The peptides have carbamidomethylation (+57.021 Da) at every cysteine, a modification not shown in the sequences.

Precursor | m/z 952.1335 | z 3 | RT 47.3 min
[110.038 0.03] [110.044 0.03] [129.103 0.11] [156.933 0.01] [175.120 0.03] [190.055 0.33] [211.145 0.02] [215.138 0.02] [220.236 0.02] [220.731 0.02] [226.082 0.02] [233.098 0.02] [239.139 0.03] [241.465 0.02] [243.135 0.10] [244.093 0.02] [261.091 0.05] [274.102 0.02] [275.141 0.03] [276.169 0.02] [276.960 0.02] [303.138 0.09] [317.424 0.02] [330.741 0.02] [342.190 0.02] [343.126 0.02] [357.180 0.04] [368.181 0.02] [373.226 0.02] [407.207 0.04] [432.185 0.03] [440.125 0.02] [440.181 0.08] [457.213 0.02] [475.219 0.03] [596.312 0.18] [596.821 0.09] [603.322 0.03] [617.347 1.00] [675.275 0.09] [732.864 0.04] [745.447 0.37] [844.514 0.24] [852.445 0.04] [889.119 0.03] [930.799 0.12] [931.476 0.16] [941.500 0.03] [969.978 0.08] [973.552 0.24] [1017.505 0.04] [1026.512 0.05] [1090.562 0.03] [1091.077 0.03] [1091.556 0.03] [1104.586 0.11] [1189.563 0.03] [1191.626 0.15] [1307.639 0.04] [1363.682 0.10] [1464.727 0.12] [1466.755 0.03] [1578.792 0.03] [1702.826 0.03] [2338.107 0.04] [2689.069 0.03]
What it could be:
1. (ac)-M(ox)IENEKLTMELTGDSMEVKPIMTR (firm)
Elemental formula: C119H204N30O42S4 | Precursor mass error: +5.4 ppm | Cleavages seen: 18 of 23 | Organism: Homo sapiens | Observed mass: 2853.379 Da
Assigned peaks: 175.12 = y_1+, 190.06 = b_1+, 211.15 = internal PI, 215.14 = internal LT, 226.08 = internal EN-H2O, 233.10 = internal TM, 239.14 = b_2-CH4SO+, 243.14 = internal IE, 244.09 = internal EN, 261.09 = internal ME, 274.10 = internal TGD, 275.14 = a_2+, 276.17 = y_2+, 303.14 = b_2+, 357.18 = internal IEN, 368.18 = b_3-CH4SO+, 373.23 = y_6++, 407.21 = y_3+, 432.19 = b_3+, 596.31 = y_10++, 617.35 = y_5+, 675.28 = b_5+, 732.86 = y_13++, 745.45 = y_6+, 844.51 = y_7+, 852.45 = b_7-CH4SO+, 889.12 = y_23+++, 930.80 = p-CH4SO+++, 969.98 = y_17++, 973.55 = y_8+, 1017.51 = b_8+, 1026.51 = y_18++, 1090.56 = y_19++, 1104.59 = y_9+, 1191.63 = y_10+, 1363.68 = y_12+, 1464.73 = y_13+

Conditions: organism=Homo sapiens. The peptides result from digestion with trypsin. Fragmented by HCD.